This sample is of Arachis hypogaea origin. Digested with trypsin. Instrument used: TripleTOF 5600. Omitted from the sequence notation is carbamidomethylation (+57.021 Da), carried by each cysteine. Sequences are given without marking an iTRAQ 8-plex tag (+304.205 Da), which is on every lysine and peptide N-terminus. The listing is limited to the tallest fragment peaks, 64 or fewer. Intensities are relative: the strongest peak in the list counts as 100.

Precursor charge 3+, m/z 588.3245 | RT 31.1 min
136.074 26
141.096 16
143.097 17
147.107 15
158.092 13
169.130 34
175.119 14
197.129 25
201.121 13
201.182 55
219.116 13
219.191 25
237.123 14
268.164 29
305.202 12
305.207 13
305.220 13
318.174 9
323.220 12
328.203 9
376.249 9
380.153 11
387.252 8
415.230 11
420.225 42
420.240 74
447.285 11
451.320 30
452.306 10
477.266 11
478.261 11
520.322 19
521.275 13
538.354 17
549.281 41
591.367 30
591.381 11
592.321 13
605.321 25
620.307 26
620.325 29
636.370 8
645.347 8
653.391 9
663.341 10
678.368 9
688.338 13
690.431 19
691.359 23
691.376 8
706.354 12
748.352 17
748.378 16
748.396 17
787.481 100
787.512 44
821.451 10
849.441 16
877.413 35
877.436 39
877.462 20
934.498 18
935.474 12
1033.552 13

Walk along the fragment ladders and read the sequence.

For precursor m/z 588.3245 and charge 3+: neutral mass 1761.952 Da.

y ions, from the C-terminus, starting at water plus a proton (19.018):
y1 175.119: +156.101 = R
y? 520.322: +345.203 = a gap (residues unknown)
y? 591.367: +71.045 = A
y? 690.431: +99.064 = V
y? 787.481: +97.050 = P
What is left from the last y ion to MH+: 975.48 = a gap (residues unknown)

From the N-terminus, the b series, with one proton (1.007) as its origin:
b1 420.240: +419.233 = D with the terminal +304.21
b2 549.281: +129.041 = E
b3 620.325: +71.044 = A
b4 691.359: +71.034 = A
b5 748.378: +57.019 = G
b6 877.413: +129.035 = E

b 877.413 plus y 787.481 differs from the neutral mass plus two protons by 99.07 = V

These steps get as far as DEAAGEVPVA{345.203}R, leaving the gaps open.

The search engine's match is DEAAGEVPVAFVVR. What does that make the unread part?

- FVV: calculated 345.205, observed 345.203
The whole peptide comes to 1761.957 Da, against 1761.952 measured.

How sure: 0.99
Explained peaks: y1-NH3 = 158.092; y1 = 175.119; int. PVA = 268.164; b1 = 420.240; y4 = 520.322; b2 = 549.281; y5 = 591.367; a3 = 592.321; b3 = 620.325; y6 = 690.431; b4 = 691.359; b5 = 748.378; y7 = 787.481; b6 = 877.413